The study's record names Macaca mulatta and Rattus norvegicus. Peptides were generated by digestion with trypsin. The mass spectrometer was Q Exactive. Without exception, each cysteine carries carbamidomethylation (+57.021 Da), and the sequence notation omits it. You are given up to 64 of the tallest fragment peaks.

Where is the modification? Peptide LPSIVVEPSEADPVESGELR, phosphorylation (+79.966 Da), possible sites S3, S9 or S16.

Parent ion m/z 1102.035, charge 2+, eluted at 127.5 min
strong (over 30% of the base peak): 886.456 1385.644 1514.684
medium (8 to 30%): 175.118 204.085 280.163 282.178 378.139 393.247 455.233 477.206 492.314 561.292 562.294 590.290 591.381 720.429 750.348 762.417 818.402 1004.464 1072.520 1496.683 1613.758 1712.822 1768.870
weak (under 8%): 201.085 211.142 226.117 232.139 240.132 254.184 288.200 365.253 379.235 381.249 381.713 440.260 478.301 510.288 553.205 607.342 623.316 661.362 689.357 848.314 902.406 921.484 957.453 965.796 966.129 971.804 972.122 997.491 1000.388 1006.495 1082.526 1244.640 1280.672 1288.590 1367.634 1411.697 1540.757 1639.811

The peptide is LPS(+79.97)IVVEPSEADPVESGELR, with the modification on S3. ion(s): y13 at 1385.644, y14 at 1514.684 and y15 at 1613.758 | fits: S3 | does not fit: S9. The ion evidence from y8 at 886.456, y13 at 1385.644 and y14 at 1514.684 matches a modified S3 and not a modification on S16.

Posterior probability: 0.99
Fragment annotation: y1 at 175.118, y2 at 288.200, y5 at 561.292, y8 at 886.456, y10 at 1072.520, y12 at 1288.590, y13 at 1385.644, y14 at 1514.684, y15 at 1613.758, y16 at 1712.822, b2 at 211.142, b3 at 378.139, b5 at 590.290, b6 at 689.357, b7 at 818.402, y13-H2O at 1367.634, y14-H2O at 1496.683, b3-H3PO4 at 280.163, b4-H3PO4 at 393.247, b5-H3PO4 at 492.314, b6-H3PO4 at 591.381, b7-H3PO4 at 720.429, a5 at 562.294, a6 at 661.362, internal EA at 201.085, internal PS(+79.97)IV at 477.206